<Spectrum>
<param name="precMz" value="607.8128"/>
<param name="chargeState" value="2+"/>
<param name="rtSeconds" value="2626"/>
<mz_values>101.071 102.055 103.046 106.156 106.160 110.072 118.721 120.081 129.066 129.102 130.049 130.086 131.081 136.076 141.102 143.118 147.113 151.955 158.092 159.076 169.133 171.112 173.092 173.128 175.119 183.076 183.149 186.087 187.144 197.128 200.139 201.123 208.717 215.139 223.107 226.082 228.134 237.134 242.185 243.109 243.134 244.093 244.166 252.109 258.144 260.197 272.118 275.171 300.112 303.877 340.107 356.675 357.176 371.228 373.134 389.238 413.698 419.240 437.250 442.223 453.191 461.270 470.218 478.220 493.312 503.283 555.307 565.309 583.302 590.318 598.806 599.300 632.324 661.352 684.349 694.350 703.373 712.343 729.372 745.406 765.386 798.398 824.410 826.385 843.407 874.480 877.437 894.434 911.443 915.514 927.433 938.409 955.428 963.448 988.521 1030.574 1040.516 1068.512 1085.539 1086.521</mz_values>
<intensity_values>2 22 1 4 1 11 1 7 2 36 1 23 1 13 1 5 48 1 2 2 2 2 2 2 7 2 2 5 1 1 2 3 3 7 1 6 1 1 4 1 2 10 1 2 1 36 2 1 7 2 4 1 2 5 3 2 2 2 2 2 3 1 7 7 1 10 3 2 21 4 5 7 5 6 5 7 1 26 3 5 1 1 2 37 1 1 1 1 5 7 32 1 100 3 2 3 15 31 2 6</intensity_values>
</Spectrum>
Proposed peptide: C[+39.9949]RGLLENELK
Estimated probability: 0.75
Other contenders: none found
Observed mass: 1213.611 Da
Fragment ions: {"immonium E": 102.055, "y1-18": 129.102, "y1-17": 130.086, "int(GL-28)": 143.118, "y1": 147.113, "int(GL)": 171.112, "int(LE-28)": 215.139, "int(EN-18)": 226.082, "y2-18": 242.185, "int(LE)": 243.134, "int(EN)": 244.093, "y2": 260.197, "a2": 272.118, "b2": 300.112, "b3-17": 340.107, "b6^2": 356.675, "int(LEN)": 357.176, "y3-18": 371.228, "int(ENE)": 373.134, "y3": 389.238, "b7^2": 413.698, "a4": 442.223, "b4-17": 453.191, "b4": 470.218, "b8^2": 478.220, "y4": 503.283, "a5": 555.307, "b5": 583.302, "precursor-18^2": 598.806, "precursor-17^2": 599.300, "y5": 632.324, "a6": 684.349, "b6": 712.343, "y6": 745.406, "b7": 826.385, "y8": 915.514, "a8": 927.433, "b8-17": 938.409, "b8": 955.428, "a9": 1040.516, "b9": 1068.512}

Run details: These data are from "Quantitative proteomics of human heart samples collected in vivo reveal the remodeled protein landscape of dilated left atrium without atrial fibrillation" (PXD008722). The sample was obtained from Homo sapiens. Sample details: material: right atrium biopsy; clinical group: mitral valve regurgitation; fraction: 4. Digestion enzyme: trypsin. Mass spectrometer: Q Exactive. Fragmentation method: HCD.